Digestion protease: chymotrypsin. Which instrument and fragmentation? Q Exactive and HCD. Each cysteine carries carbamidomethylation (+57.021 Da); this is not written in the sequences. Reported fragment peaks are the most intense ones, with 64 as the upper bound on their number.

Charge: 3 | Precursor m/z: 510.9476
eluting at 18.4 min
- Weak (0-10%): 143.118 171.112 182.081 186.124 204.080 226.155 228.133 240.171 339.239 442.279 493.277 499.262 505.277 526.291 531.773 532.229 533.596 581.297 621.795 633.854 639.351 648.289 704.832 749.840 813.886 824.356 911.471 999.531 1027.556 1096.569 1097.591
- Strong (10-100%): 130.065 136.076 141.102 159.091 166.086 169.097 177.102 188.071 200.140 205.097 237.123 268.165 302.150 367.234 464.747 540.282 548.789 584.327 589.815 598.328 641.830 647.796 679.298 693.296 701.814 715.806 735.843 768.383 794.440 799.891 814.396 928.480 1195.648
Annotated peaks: 166.086 (y1 +F); 237.123 (y2 +A); 928.480 (b8); 464.747 (b8++); 1096.569 (b10 +PA); 548.789 (b10++); 1195.648 (b11 +V); 598.328 (b11++); 228.133 (b4-H2O++); 911.471 (b8-NH3); 540.282 (b10-NH3++); 589.815 (b11-NH3++); 639.351 (b12-NH3++); 505.277 (p-NH3+++); 268.165 (VPA internal); 367.234 (VPAV internal)
Best candidate: SKKENNQVPAVVAF
Match confidence: strong
Modified residues: none
Formula: C68H111N19O21
Precursor mass error: +0.5 ppm
Bonds covered: 5 of 13
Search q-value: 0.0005
Measured neutral mass: 1529.821 Da
Residues whose order the peaks leave open: S1-V8, P9-A10